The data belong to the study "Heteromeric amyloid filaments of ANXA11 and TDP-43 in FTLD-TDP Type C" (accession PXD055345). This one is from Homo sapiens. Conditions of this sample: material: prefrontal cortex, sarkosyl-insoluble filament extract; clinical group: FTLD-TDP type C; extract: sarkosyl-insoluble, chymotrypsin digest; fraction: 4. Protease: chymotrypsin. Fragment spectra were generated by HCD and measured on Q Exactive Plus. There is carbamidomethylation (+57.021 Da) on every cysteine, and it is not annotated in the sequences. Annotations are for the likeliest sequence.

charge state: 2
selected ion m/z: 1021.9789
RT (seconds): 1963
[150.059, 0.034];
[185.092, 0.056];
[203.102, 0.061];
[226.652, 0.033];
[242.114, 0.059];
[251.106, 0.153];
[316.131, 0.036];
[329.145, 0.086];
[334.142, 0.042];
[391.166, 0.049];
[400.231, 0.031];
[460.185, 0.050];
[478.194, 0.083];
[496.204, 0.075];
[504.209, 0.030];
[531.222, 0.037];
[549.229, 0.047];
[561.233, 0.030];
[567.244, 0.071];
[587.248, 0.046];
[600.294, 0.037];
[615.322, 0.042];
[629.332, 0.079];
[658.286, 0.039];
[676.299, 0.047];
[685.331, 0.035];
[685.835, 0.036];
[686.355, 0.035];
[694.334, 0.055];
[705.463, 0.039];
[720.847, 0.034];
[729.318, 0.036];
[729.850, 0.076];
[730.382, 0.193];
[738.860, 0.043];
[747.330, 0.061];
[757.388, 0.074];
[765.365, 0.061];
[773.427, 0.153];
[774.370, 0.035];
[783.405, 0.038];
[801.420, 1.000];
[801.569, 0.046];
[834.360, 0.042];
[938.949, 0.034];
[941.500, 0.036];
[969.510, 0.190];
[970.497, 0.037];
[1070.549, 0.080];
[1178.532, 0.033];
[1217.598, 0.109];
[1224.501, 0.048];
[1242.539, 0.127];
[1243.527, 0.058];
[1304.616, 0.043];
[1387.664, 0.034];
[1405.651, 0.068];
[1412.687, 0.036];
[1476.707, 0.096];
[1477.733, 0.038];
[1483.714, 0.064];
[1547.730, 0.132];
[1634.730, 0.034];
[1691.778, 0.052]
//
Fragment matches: y1+ at 150.059; y2+ at 251.106; y5+ at 496.204; y6+ at 567.244; y13+ at 1242.539; b4+ at 400.231; b6+ at 629.332; b7+ at 730.382; b8+ at 801.420; b10+ at 969.510; b11+ at 1070.549; b12+ at 1217.598; b13+ at 1304.616; b14+ at 1405.651; b15+ at 1476.707; b15++ at 738.860; b16+ at 1547.730; b16++ at 774.370; b18+ at 1691.778; y3-H2O+ at 334.142; y4-H2O+ at 391.166; y5-H2O+ at 478.194; y6-H2O+ at 549.229; y13-CH4SO+ at 1178.532; y13-H2O+ at 1224.501; b8-H2O+ at 783.405; b12-H2O++ at 600.294; b14-H2O+ at 1387.664; b14-H2O++ at 694.334; b15-H2O++ at 729.850; b16-H2O++ at 765.365; b20-NH3++ at 938.949; a8+ at 773.427; int(TT-H2O) at 185.092; int(TT) at 203.102; int(PATM[Oxidation]S) at 504.209
Peptide call: SVGRQTTAPATM[Oxidation]STAASGTTM
Match probability: 0.99
Molecular formula: C80H139N25O33S2
Theoretical neutral mass: 2041.9409 Da
Mass error: +1.2 ppm
Bonds covered: 14 of 20
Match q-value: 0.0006
Organism: Homo sapiens
Precursor neutral mass: 2041.943 Da
Specificity: one end was not made by the enzyme